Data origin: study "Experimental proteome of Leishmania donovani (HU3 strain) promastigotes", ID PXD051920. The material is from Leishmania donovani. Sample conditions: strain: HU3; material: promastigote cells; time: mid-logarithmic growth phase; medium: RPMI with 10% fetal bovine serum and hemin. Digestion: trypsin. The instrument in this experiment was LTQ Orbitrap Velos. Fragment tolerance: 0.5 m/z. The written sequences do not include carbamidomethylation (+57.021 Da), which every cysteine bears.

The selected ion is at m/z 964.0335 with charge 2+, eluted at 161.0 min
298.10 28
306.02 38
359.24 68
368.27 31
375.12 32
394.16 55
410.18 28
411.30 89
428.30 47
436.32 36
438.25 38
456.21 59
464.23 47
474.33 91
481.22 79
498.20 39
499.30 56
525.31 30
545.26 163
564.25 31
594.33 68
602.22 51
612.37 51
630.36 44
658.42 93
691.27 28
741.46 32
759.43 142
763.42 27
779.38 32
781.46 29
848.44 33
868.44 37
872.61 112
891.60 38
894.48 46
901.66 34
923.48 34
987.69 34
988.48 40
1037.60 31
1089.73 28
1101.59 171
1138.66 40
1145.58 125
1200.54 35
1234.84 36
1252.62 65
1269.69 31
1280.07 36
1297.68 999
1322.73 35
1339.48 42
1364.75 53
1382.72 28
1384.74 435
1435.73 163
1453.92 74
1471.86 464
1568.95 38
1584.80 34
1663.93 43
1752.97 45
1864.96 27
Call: LASALSSPVNDLTLADIAR - firm
Formula: C83H143N23O29; Precursor mass error: +5.3 ppm; Backbone bonds with an ion: 14 of 18; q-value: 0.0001; Neutral mass: 1926.052 Da; Order not shown by the fragments: L1-A4, I17-A18
Fragment ions:
y3 359.24
y4 474.33
y5 545.26
y6 658.42
y7 759.43
y8 872.61
y9 987.69
y10 1101.59
y11 1200.54
y12 1297.68
y13 1384.74
y14 1471.86
y15 1584.80
b7 630.36
b13 1269.69
b14 1382.72
b15 1453.92
b16 1568.95
b18 1752.97
y7-H2O 741.46
b5-H2O 438.25
b6-H2O 525.31
b7-H2O 612.37
b10-NH3 923.48
b11-H2O 1037.60
b13-NH3 1252.62
b14-H2O 1364.75
b15-H2O 1435.73
b17-H2O 1663.93
a5 428.30